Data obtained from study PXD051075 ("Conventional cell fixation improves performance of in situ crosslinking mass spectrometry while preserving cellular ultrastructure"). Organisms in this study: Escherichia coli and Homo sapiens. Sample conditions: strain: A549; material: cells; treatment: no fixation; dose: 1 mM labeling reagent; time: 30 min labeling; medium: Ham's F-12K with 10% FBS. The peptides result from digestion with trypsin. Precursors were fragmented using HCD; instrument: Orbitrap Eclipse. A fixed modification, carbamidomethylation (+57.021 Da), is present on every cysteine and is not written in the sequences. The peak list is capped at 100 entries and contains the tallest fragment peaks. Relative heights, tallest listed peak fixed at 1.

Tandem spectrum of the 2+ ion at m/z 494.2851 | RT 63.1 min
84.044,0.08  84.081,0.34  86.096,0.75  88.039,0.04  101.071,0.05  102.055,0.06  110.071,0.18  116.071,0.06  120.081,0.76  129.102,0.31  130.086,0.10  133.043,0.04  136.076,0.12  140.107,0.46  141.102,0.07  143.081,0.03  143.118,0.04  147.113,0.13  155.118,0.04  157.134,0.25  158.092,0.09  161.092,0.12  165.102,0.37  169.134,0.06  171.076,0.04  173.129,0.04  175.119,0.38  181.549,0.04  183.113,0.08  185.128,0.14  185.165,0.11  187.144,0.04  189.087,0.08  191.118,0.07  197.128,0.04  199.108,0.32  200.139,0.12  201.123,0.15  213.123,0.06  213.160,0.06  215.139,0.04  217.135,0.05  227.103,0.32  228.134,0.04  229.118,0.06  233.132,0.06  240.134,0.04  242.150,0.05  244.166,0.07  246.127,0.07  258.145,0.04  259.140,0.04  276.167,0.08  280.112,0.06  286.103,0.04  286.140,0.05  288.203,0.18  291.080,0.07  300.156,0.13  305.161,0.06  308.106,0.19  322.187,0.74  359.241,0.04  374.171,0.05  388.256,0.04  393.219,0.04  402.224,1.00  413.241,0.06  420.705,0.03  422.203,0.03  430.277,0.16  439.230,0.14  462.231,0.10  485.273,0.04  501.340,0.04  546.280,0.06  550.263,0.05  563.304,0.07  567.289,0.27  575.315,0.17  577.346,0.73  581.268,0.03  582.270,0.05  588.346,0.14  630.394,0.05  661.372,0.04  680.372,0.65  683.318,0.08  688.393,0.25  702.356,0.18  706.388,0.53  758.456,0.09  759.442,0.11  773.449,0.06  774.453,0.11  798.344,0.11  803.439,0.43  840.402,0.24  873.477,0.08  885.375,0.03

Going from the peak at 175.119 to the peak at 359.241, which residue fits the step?
Subtraction gives 184.122, which matches the residue mass of lysine (K) with propionylation (184.121).

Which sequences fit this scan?
- LAPEFAK(prop)R (90%)

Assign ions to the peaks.
175.12 → y1
359.24 → y2
430.28 → y3
577.35 → y4
706.39 → y5
803.44 → y6
402.22 → y6 2+
185.13 → b2
158.09 → y1-NH3
157.13 → a2
374.17 → int PEF
84.04 → Imm-E-H2O
86.10 → Imm-L/I
102.06 → Imm-E
120.08 → Imm-F